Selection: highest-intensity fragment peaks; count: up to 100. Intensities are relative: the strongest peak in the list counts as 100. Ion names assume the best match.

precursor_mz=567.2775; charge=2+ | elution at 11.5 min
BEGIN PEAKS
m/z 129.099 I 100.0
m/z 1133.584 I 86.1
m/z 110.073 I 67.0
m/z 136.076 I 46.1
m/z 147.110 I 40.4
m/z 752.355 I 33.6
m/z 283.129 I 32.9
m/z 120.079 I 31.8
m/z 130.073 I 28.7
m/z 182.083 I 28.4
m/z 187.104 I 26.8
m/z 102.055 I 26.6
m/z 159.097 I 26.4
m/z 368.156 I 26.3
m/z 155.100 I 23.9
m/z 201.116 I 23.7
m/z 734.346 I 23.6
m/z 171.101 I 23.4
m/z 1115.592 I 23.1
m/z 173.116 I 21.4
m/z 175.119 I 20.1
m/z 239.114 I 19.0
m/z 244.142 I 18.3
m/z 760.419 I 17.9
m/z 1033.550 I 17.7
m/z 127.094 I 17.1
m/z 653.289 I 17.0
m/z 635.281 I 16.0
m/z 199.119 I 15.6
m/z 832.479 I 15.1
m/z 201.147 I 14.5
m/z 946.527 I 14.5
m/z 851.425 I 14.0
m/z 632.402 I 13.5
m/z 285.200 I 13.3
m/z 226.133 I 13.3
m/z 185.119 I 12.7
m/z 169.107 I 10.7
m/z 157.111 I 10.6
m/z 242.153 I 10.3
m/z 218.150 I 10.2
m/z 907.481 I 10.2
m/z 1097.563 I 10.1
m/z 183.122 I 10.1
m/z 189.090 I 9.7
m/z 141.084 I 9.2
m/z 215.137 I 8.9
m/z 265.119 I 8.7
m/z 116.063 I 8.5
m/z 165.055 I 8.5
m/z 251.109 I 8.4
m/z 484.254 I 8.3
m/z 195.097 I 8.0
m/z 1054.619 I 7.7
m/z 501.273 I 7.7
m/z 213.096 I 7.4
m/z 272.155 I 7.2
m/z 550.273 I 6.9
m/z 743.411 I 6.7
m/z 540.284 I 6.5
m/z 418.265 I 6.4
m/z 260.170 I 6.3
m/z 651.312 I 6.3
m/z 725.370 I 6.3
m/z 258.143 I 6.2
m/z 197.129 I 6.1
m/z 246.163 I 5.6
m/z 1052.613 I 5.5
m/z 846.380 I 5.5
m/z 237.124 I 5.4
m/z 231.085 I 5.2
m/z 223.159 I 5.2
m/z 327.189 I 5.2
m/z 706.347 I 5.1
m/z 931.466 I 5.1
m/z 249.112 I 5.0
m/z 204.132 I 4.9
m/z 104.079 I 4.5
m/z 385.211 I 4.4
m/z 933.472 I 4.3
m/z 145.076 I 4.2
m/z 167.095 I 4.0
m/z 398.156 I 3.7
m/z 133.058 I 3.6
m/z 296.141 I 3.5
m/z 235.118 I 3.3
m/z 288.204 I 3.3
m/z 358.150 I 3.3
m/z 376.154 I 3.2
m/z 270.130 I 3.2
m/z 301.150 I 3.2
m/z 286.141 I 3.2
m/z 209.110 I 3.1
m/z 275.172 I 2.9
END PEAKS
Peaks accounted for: [(182.083, "y1"), (283.129, "y2"), (239.114, "b2"), (368.156, "b3"), (653.289, "b6"), (752.355, "b7"), (851.425, "b8"), (265.119, "y2-H2O"), (635.281, "b6-H2O"), (734.346, "b7-H2O"), (286.141, "int(PST)"), (385.211, "int(PSTV)"), (102.055, "immonium E"), (110.073, "immonium H"), (136.076, "immonium Y")]
Proposed peptides: {"THEPSTVVTY": 0.99}
Formula: C50H76N12O18; Precursor error: +0.3 ppm; Matched intensity: 27%; Bonds covered: 6 of 9; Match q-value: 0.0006; Observed mass: 1132.540 Da; Cleavage: one end was not made by the enzyme; Order taken from the database: T1-H2, P4-T6

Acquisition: The digest was prepared with trypsin.